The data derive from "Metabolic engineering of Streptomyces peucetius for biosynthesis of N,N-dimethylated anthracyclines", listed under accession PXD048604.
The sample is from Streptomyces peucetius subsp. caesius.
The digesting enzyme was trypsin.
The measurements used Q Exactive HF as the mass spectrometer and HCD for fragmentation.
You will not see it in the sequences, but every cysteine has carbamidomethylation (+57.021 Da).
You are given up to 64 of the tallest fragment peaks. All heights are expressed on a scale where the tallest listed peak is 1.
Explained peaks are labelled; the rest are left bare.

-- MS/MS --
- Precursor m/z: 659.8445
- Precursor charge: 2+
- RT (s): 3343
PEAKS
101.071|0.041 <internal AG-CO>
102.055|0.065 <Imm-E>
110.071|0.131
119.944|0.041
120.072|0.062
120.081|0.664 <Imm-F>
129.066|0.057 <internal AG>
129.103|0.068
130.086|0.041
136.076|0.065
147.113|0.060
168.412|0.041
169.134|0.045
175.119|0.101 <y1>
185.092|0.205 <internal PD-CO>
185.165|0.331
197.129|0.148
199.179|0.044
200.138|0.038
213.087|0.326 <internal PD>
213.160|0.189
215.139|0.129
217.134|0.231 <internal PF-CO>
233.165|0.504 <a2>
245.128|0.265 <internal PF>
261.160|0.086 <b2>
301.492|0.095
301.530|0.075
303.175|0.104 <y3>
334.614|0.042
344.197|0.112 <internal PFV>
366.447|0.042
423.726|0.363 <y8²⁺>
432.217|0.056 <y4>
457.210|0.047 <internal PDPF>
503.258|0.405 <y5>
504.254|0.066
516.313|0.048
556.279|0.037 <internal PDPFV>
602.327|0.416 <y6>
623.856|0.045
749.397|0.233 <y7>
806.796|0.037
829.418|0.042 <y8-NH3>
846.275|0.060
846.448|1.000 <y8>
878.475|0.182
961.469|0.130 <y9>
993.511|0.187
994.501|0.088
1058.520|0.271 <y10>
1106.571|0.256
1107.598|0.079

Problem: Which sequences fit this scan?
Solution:
1. FLPDPFVAEAGR (99%)

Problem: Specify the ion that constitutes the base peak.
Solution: The identity of the m/z 846.448 peak is y8: the last 8 residues (PFVAEAGR), charge 1+.

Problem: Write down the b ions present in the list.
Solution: b2.